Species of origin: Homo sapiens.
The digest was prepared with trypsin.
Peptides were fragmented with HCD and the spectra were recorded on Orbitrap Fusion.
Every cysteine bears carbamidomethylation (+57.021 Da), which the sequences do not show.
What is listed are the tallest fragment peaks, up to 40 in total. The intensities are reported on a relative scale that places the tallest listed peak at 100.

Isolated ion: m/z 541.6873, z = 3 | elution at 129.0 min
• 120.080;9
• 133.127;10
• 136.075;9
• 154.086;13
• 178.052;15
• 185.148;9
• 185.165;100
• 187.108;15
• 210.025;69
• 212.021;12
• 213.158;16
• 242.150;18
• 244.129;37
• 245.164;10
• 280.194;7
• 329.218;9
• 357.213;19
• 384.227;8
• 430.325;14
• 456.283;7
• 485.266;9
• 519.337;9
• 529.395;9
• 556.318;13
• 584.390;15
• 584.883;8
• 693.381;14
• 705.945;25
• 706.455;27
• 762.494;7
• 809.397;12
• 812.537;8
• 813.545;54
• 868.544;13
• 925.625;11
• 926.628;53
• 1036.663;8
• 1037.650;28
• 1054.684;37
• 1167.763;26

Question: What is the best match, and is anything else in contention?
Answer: VISGVLQLGNIVFK[+4.0251]K[+4.0251] (0.99)

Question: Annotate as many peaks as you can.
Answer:
- 120.080: imm F
- 133.127: y1-H2O
- 185.165: a2
- 213.158: b2
- 242.150: LQ internal
- 244.129: SGV internal
- 280.194: FK[+4.0251] internal
- 329.218: a4
- 357.213: b4
- 384.227: GNIV internal
- 430.325: y3
- 456.283: b5
- 519.337: y9-NH3 2+
- 529.395: y4
- 584.390: y10 2+
- 705.945: y13 2+
- 762.494: y14 2+
- 813.545: y7
- 926.628: y8
- 1037.650: y9-NH3
- 1054.684: y9
- 1167.763: y10